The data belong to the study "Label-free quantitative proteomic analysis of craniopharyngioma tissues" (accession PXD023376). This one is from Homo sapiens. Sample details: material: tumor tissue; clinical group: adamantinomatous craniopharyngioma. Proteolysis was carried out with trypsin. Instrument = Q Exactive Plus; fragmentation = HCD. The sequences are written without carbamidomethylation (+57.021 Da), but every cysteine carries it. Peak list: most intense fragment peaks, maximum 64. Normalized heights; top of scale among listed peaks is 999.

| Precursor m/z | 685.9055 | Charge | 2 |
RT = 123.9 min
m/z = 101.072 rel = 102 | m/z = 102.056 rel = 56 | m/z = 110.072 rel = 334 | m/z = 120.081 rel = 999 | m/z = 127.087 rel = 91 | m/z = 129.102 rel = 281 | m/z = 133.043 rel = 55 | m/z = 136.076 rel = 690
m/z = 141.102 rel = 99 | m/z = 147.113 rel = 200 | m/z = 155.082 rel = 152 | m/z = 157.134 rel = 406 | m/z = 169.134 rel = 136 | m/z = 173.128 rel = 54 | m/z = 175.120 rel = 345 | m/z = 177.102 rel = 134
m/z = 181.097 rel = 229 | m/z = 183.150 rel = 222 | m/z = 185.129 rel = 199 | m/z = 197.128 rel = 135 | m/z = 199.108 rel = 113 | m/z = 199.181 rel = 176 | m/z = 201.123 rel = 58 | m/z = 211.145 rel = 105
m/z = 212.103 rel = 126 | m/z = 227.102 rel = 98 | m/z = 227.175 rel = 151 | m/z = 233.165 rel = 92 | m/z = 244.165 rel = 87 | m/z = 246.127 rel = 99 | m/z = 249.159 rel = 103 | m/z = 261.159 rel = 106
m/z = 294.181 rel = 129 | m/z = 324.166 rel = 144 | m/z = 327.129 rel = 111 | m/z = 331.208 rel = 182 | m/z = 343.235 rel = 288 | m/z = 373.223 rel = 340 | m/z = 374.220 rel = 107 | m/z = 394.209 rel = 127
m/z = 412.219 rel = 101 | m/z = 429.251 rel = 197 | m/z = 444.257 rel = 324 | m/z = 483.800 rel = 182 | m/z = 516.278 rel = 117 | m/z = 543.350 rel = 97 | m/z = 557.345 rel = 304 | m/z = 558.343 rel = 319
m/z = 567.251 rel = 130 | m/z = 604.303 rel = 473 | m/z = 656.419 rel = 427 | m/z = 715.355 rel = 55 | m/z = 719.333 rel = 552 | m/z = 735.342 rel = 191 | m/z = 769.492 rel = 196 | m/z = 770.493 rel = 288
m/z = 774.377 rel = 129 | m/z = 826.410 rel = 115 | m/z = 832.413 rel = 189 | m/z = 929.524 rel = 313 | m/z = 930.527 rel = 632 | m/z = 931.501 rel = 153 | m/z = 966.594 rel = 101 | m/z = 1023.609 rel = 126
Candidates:
- AIYGPNVISIPVK (0.99)
Monoisotopic mass: 1369.7969 Da; Mass error: -0.4 ppm; Matched intensity: 19%; Taxon: Homo sapiens; Observed mass: 1369.796 Da
Interpreted peaks:
129.10 y1-18
136.08 Y immonium
147.11 y1
157.13 a2
185.13 b2
343.24 y3
483.80 y9(2+)
543.35 y5
966.59 y9
1023.61 y10
Another precursor seems to contribute: GDGPICLVLAPTR, charge 2, m/z 684.87; its peaks: y1 175.12, b4 327.13, y4 444.26, y7 769.49, y8 929.52